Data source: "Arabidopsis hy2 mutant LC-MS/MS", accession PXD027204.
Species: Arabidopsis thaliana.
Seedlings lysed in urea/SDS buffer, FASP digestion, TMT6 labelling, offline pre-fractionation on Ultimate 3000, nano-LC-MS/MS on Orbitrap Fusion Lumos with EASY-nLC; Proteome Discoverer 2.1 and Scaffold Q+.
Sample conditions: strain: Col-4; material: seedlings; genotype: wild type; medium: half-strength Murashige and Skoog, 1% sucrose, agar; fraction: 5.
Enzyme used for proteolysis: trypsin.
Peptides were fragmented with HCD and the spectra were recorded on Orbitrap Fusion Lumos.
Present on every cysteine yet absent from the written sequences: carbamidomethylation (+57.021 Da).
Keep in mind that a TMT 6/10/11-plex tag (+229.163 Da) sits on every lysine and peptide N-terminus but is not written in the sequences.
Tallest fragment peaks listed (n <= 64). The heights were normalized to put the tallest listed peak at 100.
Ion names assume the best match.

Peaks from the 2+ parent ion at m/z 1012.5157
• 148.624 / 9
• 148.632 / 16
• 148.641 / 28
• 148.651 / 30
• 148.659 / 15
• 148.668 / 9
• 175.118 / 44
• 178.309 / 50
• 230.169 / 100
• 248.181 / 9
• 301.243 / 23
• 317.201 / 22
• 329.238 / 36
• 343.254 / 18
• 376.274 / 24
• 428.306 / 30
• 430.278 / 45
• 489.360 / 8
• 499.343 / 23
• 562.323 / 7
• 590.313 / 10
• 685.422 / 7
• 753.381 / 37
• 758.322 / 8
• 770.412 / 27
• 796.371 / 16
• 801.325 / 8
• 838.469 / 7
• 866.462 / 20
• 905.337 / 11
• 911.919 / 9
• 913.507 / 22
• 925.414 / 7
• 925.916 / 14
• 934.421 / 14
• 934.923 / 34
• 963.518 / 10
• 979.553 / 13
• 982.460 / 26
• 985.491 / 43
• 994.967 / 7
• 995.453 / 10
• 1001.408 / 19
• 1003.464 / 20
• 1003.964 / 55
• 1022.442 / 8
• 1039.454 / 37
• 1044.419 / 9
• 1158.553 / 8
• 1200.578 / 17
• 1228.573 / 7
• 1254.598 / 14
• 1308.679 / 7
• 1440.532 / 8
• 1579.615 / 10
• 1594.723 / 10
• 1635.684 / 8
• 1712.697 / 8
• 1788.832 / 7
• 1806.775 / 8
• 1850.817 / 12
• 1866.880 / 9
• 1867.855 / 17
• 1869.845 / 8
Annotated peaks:
| m/z | ion |
|---|---|
| 175.118 | y1+ |
| 770.412 | y7+ |
| 1158.553 | y10+ |
| 317.201 | b1+ |
| 430.278 | b2+ |
| 590.313 | b3+ |
| 753.381 | b4+ |
| 866.462 | b5+ |
| 979.553 | b6+ |
| 1254.598 | b8+ |
| 1594.723 | b11+ |
| 562.323 | a3+ |
| 838.469 | a5+ |
| 230.169 | whole tag |
Proposed peptide: SLCYLLCDQPDAALR
Match confidence: 99%
Lower-ranked matches: none
Chemical formula: C84[13C]4H143N22[15N]O27S2
Calculated monoisotopic mass: 2023.0070 Da
Bonds covered: 9 of 14
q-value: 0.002
Order not shown by the fragments: C7-D8, Q9-D11, A12-L14